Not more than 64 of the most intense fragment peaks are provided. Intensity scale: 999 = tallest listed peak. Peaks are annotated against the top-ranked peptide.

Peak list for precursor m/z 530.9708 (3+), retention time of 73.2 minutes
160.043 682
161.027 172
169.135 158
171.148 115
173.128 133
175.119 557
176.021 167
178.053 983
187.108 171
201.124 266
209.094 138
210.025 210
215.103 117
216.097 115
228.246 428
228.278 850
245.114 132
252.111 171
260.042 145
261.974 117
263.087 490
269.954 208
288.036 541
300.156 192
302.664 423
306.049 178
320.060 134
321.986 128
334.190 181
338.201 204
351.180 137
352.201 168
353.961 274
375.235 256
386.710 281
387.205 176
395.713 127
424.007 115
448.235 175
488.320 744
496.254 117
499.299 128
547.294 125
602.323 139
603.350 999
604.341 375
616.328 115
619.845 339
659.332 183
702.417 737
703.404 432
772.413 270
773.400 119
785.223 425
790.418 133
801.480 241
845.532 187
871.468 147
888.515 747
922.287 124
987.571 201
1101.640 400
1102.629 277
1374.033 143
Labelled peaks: 175.12 y1 | 375.24 y3 | 488.32 y4 | 603.35 y5 | 702.42 y6 | 801.48 y7 | 888.52 y8 | 987.57 y9 | 1101.64 y10 | 619.85 y11^2 | 302.66 b5^2 | 352.20 b6^2 | 790.42 b7 | 395.71 b7^2 | 772.41 b7-18 | 773.40 b7-17 | 386.71 b7-18^2 | 387.21 b7-17^2 | 871.47 b8-18 | 334.19 internal PVH | 351.18 internal VHN
Best candidate: (+57.02)-VPVHNVSVVDLTVR 70%

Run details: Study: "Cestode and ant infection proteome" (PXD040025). Sample from Temnothorax nylanderi. Protein cleavage by trypsin. Precursors were fragmented using HCD; instrument: Q Exactive HF.